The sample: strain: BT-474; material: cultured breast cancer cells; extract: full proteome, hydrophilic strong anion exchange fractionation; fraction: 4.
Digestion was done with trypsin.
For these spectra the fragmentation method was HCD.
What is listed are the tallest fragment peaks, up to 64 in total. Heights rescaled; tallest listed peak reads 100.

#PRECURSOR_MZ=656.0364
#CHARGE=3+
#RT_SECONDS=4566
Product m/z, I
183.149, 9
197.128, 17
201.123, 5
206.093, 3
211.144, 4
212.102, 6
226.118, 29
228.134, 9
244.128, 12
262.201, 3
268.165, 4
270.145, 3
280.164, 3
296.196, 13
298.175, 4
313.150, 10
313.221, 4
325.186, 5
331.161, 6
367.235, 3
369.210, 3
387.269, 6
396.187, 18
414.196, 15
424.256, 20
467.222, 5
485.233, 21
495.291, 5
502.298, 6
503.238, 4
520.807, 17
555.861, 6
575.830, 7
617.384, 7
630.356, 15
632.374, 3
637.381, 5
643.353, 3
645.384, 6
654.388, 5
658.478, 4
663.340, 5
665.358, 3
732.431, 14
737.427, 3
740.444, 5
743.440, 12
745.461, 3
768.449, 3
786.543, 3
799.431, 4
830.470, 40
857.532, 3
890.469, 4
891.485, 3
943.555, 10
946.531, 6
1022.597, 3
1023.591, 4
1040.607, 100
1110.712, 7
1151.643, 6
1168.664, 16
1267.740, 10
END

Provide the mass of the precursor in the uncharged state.
It comes to 1965.087 Da, via (m/z − 1.00728) × 3.

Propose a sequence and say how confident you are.
[Carbamyl]-SLSTAPVVQPLSIQDLVR (prob. 0.99)

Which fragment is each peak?
387.269 is y3, 502.298 is y4, 630.356 is y5, 743.440 is y6, 830.470 is y7, 943.555 is y8, 1040.607 is y9, 520.807 is y9(2+), 1168.664 is y10, 1267.740 is y11, 732.431 is y13(2+), 244.128 is b2, 331.161 is b3, 1022.597 is y9-H2O, 1151.643 is y10-NH3, 575.830 is y10-H2O(2+), 226.118 is b2-H2O, 313.150 is b3-H2O, 414.196 is b4-H2O, 485.233 is b5-H2O, 183.149 is int(PL-CO), 197.128 is int(PV), 201.123 is int(LS), 211.144 is int(PL), 228.134 is int(VQ), 268.165 is int(APV), 270.145 is int(TAP), 280.164 is int(PLS-H2O), 296.196 is int(PVV), 298.175 is int(PLS), 325.186 is int(VQP), 367.235 is int(APVV), 369.210 is int(TAPV), 424.256 is int(PVVQ)

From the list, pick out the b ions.
b2 and b3.

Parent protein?
Brefeldin A-inhibited guanine nucleotide-exchange protein 3 (ARFGEF3, Q5TH69), residues 1072 to 1089.

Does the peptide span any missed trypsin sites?
There are none.